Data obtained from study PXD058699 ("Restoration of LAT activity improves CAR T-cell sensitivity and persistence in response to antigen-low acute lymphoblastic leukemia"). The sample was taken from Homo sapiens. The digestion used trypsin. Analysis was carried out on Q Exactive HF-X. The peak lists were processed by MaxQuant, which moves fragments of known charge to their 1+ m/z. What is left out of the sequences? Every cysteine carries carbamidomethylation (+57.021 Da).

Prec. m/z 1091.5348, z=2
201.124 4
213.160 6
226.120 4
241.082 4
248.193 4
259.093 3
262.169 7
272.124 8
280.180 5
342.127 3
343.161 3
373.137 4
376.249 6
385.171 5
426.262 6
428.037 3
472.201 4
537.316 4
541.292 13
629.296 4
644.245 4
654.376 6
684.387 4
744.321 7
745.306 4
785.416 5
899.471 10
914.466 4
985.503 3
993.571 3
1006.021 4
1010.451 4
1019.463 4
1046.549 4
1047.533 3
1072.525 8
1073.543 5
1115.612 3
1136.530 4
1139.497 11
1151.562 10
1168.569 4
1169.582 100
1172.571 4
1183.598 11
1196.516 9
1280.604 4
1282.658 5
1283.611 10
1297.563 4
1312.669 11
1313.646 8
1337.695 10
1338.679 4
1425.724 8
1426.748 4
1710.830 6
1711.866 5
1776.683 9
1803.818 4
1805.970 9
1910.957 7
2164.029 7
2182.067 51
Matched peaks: 280.18 -> y2 | 537.32 -> y5 | 684.39 -> y6 | 899.47 -> y8 | 1046.55 -> y9 | 1183.60 -> y10 | 1312.67 -> y11 | 1425.72 -> y12 | 1710.83 -> y15 | 1910.96 -> y17 | 272.12 -> b3 | 343.16 -> b4 | 472.20 -> b5 | 644.25 -> b7 | 1136.53 -> b11 | 1283.61 -> b12 | 1803.82 -> b17 | 262.17 -> y2-H2O | 2182.07 -> precursor | 373.14 -> internal AEGD
Best hit: GDVAEGDLIEHFSQFGTVEK(+4.03) [almost certain]
Mods: a SILAC label on K20; Molecular formula: C96H140[2H]4N24O34; Calculated monoisotopic mass: 2181.0528 Da; Precursor mass error: +1.0 ppm; Share of listed intensity explained: 34%; Bond coverage: 13 of 19; Species: Homo sapiens; Order not shown by the fragments: G1-V3, G6-D7, S13-Q14, G16-T17, E19-K20